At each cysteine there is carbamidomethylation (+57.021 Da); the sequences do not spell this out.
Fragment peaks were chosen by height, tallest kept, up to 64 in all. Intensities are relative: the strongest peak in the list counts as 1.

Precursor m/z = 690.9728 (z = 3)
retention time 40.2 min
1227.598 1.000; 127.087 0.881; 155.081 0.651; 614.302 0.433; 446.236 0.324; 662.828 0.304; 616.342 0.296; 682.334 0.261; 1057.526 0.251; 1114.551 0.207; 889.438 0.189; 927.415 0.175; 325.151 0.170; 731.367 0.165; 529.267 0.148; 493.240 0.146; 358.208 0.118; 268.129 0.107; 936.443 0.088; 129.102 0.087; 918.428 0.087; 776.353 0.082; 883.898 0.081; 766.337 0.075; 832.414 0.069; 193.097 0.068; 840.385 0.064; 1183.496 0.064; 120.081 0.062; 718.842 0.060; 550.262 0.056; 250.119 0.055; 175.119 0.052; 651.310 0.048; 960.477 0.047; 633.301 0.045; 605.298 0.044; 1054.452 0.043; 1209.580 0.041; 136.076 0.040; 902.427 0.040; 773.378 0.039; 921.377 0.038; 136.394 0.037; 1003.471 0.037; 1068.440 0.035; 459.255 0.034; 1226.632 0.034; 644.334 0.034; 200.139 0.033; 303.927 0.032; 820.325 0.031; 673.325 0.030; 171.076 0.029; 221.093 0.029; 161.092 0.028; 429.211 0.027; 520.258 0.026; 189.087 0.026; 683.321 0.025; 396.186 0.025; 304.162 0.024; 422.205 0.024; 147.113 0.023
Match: TSECRADTFTEENATPNK (0.90)
Precursor error: +0.3 ppm
Share of listed intensity explained: 8%
Residues whose order the peaks leave open: T1-S2, E3-D7, N13-A14, P16-N17
Marked peaks:
147.113,y(1)
358.208,y(3)
459.255,y(4)
644.334,y(6)
773.378,y(7)
902.427,y(8)
1003.471,y(9)
189.087,b(2)
820.325,b(7)
921.377,b(8)
1068.440,b(9)
129.102,y(1)-H2O
171.076,b(2)-H2O
161.092,a(2)
120.081,imm. F

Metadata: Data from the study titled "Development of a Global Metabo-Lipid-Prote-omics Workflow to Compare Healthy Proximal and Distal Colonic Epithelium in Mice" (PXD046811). The sample material stems from Mus musculus. Recorded for this sample: genotype: wild type; health: healthy. Protein cleavage by trypsin. Instrument used: Q Exactive HF-X. Fragmentation used: HCD.